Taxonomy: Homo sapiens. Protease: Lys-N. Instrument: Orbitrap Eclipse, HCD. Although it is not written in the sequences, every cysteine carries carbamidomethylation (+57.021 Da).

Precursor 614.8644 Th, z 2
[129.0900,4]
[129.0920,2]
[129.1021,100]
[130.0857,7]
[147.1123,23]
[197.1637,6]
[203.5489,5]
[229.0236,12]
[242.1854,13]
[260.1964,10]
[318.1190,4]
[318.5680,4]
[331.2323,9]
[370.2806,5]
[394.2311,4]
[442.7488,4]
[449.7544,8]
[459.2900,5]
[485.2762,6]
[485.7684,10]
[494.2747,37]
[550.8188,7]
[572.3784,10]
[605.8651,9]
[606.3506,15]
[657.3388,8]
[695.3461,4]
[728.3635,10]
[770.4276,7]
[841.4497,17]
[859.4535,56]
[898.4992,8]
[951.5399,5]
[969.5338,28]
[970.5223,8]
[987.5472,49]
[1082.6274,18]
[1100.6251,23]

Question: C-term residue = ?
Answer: Lysine, i.e. K.

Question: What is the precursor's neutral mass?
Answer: From (m/z − 1.00728) × 2 we get 1227.714 Da.

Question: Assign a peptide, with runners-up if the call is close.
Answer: KLKGDDLQAIK
Certainty: very high
Other candidates: -

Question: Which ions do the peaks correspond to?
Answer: {"y(1)-H2O": 129.1021, "y(1)-NH3": 130.0857, "y(1)": 147.1123, "b(2)": 242.1854, "y(2)": 260.1964, "y(3)": 331.2323, "b(3)": 370.2806, "b(8)++": 449.7544, "y(4)": 459.2900, "b(9)++": 485.2762, "y(9)-NH3++": 485.7684, "y(9)++": 494.2747, "y(10)++": 550.8188, "y(5)": 572.3784, "precursor-H2O++": 605.8651, "precursor-NH3++": 606.3506, "b(7)": 770.4276, "y(8)-H2O": 841.4497, "y(8)": 859.4535, "b(8)": 898.4992, "b(9)-H2O": 951.5399, "b(9)": 969.5338, "y(9)-NH3": 970.5223, "y(9)": 987.5472, "b(10)": 1082.6274, "y(10)": 1100.6251}

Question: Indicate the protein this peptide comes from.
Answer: Heterogeneous nuclear ribonucleoprotein C-like 1 (HNRNPCL1, O60812), residues 174 to 184; it is shared, with other genes numbering 3.

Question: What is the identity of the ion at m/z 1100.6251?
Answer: m/z 1100.6251: y(10), the last 10 residues (LKGDDLQAIK), charge 1+.

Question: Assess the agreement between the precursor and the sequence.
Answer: The deviation from the calculated m/z of 614.8666 is -3.6 ppm.